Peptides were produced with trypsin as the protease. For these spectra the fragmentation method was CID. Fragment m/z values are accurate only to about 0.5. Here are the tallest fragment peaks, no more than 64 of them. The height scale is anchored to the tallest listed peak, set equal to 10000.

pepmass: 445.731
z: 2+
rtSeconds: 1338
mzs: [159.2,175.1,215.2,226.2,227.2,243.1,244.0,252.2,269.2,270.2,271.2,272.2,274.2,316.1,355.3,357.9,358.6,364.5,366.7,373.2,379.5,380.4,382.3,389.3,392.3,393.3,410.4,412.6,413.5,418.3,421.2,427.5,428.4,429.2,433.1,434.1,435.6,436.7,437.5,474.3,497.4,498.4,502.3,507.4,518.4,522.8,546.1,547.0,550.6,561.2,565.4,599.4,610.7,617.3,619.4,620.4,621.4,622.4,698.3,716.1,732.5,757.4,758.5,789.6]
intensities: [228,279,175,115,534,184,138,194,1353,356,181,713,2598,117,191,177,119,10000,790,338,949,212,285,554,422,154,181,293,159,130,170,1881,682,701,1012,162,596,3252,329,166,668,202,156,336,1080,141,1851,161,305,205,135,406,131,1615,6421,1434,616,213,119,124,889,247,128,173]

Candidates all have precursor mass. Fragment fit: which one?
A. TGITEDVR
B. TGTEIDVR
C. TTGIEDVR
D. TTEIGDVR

TGITEDVR, labeled A. The matched b and y ions number 14 for A, 11 for B, 10 for C and 7 for D.

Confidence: near certain
Assignments: {"y(1)": 175.1, "y(2)": 274.2, "y(3)": 389.3, "y(4)": 518.4, "y(5)": 619.4, "y(6)": 732.5, "y(6) 2+": 366.7, "b(2)": 159.2, "b(3)": 272.2, "b(4)": 373.2, "b(6)": 617.3, "b(6)-H2O": 599.4, "prec-H2O 2+": 436.7, "y(5) M+1": 620.4}